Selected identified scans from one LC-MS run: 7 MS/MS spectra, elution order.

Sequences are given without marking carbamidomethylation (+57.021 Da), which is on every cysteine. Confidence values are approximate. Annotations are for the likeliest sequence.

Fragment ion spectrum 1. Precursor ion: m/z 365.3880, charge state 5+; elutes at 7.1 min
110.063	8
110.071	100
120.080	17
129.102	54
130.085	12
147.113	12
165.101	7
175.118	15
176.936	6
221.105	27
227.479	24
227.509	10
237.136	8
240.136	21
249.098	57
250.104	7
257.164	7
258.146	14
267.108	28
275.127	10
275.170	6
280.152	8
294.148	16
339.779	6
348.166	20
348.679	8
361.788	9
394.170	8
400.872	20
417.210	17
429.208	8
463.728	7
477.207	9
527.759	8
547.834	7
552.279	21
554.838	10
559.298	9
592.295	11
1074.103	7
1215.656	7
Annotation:
ion	m/z
H immonium	110.07
F immonium	120.08
y1-H2O	129.10
y1-NH3	130.09
y1	147.11
internal HV	237.14
b2-H2O	249.10
y2-NH3	258.15
b2	267.11
internal HH	275.13
y2	275.17
y4^2	280.15
b3-H2O	348.17
y5^2	348.68
parent-H2O^5	361.79
y10^3	400.87
y6^2	417.21
b4-H2O	477.21
y9^2	552.28
y4	559.30
y10-NH3^2	592.30
Hits:
1. EHVEKPGNVHHHFQK, probability 99%
Monoisotopic mass: 1821.9023 Da | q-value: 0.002

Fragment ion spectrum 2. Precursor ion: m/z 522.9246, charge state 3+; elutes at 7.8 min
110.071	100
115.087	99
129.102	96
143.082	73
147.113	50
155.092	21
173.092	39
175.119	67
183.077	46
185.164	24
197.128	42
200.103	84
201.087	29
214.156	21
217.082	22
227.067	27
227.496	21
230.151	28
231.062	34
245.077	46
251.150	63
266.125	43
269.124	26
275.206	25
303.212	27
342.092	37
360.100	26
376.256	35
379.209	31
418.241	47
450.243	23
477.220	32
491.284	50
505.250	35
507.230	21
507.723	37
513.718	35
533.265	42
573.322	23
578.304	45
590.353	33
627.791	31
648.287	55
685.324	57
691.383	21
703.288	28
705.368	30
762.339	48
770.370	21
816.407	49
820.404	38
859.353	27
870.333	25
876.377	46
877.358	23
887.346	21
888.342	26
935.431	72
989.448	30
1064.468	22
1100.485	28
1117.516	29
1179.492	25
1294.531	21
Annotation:
ion	m/z
H immonium	110.07
y1-H2O	129.10
y1	147.11
b2-NH3	183.08
b2	200.10
y2	303.21
internal QLH	379.21
y3	418.24
b4	450.24
y4	533.27
b5	578.30
y10^2	627.79
y5	648.29
b6	691.38
y6	762.34
y7-NH3	859.35
y7	876.38
y8	989.45
y9-NH3	1100.49
y9	1117.52
Hits:
1. AQLHQINNDDDRK, probability 99%
Monoisotopic mass: 1565.7546 Da | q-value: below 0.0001

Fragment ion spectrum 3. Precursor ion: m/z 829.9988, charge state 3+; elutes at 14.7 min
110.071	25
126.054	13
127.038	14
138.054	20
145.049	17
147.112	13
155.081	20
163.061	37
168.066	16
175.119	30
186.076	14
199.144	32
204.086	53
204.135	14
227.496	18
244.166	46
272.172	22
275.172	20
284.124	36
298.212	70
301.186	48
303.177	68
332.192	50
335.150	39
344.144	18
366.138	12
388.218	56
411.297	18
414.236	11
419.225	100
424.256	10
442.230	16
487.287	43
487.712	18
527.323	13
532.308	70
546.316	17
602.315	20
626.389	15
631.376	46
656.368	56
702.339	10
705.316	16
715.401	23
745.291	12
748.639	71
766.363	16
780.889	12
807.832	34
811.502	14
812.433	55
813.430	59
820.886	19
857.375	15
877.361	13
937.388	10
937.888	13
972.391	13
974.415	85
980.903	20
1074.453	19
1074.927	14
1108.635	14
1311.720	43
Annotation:
ion	m/z
H immonium	110.07
y1	175.12
y2	303.18
y9^2	487.71
y6	705.32
y21^3	748.64
y15^2	807.83
y16^2	857.38
y8	877.36
y17^2	937.39
y17^2 13C	937.89
y18-NH3^2	972.39
y9	974.42
y18^2	980.90
Hits:
1. EDPGESCVDTEASHPGDSAEDQR, probability 90%
Monoisotopic mass: 2486.9728 Da | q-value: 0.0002

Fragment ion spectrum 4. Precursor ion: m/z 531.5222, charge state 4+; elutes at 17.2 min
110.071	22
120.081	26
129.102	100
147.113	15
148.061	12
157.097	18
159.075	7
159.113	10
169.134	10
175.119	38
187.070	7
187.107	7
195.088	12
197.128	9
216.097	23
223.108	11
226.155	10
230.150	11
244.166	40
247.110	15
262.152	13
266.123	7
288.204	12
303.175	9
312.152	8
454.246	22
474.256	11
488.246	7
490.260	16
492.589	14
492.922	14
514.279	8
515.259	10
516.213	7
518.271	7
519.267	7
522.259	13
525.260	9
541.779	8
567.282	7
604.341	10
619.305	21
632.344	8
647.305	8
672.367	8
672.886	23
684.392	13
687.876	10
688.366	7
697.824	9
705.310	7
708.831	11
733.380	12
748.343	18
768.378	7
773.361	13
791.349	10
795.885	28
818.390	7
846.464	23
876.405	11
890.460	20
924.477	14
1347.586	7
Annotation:
ion	m/z
H immonium	110.07
F immonium	120.08
a2	129.10
y1	147.11
b2	157.10
y2-H2O	226.16
y2	244.17
internal PHQHF	647.31
y12^2	697.82
y14^2	795.89
y7	890.46
Hits:
1. GVFTKPVDSSSQPHQHFPK, probability 90%
Monoisotopic mass: 2122.0596 Da | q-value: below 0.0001

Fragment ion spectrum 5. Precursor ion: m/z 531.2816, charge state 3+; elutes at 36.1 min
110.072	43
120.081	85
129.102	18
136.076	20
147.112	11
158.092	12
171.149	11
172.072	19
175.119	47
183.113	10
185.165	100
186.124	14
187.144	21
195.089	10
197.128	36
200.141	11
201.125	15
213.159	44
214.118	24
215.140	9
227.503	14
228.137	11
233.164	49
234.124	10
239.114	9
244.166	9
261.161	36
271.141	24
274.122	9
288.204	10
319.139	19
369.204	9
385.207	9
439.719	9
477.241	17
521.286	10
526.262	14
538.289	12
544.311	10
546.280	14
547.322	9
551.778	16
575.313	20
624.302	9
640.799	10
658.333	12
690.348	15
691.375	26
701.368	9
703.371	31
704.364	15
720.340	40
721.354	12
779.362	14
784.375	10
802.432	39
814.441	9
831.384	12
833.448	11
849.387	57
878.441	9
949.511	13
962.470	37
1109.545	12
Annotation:
ion	m/z
H immonium	110.07
F immonium	120.08
Y immonium	136.08
y1-NH3	158.09
internal GN	172.07
y1	175.12
a2	185.17
internal GH	195.09
b2	213.16
internal FI-CO	233.16
internal HT	239.11
internal FI	261.16
internal VGN	271.14
internal GNF	319.14
y4	526.26
b11-H2O^2	575.31
y11^2	640.80
y12^2	690.35
y6	720.34
y7-H2O	831.38
y7	849.39
y8	962.47
y9	1109.55
Hits:
1. VLVGNFIEGHTSYR, probability 99%
Monoisotopic mass: 1590.8154 Da | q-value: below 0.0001

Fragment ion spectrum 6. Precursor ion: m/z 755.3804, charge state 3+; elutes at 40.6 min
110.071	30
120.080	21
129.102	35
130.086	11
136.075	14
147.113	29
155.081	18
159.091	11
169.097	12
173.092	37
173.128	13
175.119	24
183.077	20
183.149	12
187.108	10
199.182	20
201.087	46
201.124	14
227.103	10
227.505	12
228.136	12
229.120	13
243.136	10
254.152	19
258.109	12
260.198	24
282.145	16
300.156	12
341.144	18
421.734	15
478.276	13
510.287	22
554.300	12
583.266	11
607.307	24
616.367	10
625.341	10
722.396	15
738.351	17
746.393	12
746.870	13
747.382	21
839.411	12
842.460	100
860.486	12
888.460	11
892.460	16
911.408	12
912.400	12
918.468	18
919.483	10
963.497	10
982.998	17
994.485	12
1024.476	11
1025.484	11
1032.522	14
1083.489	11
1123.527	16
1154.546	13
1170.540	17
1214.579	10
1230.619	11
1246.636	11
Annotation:
ion	m/z
H immonium	110.07
y1-H2O	129.10
y1-NH3	130.09
y1	147.11
a2	173.09
b2-H2O	183.08
b2	201.09
internal EGA	258.11
y2	260.20
b3-H2O	282.15
b3	300.16
internal PEN	341.14
y7^2	421.73
internal LHVQ	478.28
y5	616.37
y7	842.46
b9-H2O	888.46
y16^2	918.47
y17^2	983.00
y18^2	1032.52
Hits:
1. EAVEGALHVQECVPENLELK, probability 90%
Monoisotopic mass: 2263.1154 Da | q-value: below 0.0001

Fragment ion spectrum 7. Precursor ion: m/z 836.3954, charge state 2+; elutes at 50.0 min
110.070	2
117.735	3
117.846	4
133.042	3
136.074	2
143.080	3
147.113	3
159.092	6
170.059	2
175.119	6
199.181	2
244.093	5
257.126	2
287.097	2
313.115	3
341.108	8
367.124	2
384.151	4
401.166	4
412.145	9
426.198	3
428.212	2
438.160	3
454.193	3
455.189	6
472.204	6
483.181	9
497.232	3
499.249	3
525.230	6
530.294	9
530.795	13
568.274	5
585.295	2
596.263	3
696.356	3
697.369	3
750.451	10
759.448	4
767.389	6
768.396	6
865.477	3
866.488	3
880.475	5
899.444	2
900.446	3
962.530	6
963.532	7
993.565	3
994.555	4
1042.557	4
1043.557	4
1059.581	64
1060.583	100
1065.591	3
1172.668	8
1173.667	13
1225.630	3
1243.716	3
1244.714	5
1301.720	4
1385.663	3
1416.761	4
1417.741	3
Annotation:
ion	m/z
C(cam) immonium	133.04
Y immonium	136.07
y1	147.11
W immonium	159.09
y6	696.36
y7	767.39
y8	880.48
y9	993.57
Hits:
1. WTCCALLAGSEYLK, probability 90%
Monoisotopic mass: 1670.7796 Da | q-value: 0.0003

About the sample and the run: Sample from Bos taurus. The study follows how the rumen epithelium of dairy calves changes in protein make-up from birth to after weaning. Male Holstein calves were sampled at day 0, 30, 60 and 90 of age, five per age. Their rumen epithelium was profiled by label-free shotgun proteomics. Conditions of this sample: strain: Holstein; material: rumen epithelium. Proteins were digested with trypsin. Fragmentation was carried out by HCD, with Q Exactive HF as the instrument.